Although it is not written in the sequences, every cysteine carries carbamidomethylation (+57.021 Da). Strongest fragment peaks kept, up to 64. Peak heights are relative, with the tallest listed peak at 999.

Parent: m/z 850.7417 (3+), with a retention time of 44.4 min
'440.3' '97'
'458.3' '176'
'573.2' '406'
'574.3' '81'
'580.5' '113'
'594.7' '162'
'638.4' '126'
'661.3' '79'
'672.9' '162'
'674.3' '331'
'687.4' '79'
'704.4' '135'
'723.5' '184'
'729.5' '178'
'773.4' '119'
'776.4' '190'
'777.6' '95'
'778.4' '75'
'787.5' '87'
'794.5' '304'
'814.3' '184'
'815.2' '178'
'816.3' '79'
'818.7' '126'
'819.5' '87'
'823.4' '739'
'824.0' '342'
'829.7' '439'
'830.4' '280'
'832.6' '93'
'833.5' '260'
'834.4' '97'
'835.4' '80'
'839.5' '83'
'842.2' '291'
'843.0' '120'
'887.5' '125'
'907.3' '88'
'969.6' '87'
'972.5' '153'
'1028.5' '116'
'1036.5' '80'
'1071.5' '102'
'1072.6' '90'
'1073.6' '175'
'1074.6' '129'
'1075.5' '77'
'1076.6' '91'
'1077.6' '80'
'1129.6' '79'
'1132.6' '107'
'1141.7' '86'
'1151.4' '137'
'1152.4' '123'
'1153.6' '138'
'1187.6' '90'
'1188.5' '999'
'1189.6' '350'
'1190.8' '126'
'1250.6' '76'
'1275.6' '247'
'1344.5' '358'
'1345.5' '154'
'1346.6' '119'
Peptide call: AVVESQAFKNILVDEMDMM(ox)HAR
Probability: 50%
Not ruled out: AVVESQAFKNILVDEMDM(ox)MHAR [45%]
The site of the modification is ambiguous.
Precursor neutral mass: 2549.203 Da
Interpreted peaks, taking the likeliest candidate:
661.3,y5+
776.4,y6+
907.3,y7+
1036.5,y8+
1151.4,y9+
1250.6,y10+
1076.6,y18++
794.5,y20+++
832.6,b8+
1187.6,b11+
594.7,b11++
1188.5,b21++
777.6,y6+ isotope
1152.4,y9+ isotope

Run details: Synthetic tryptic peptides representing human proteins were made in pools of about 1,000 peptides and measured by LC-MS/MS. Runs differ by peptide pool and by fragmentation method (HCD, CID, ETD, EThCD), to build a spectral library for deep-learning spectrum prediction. Experimental condition: run type: standard; material: synthetic tryptic peptide pool. The measurements used Orbitrap Fusion ETD as the mass spectrometer and CID for fragmentation. Low-resolution MS/MS; allow 0.5 m/z on fragment masses. The sample consists of synthetic peptides.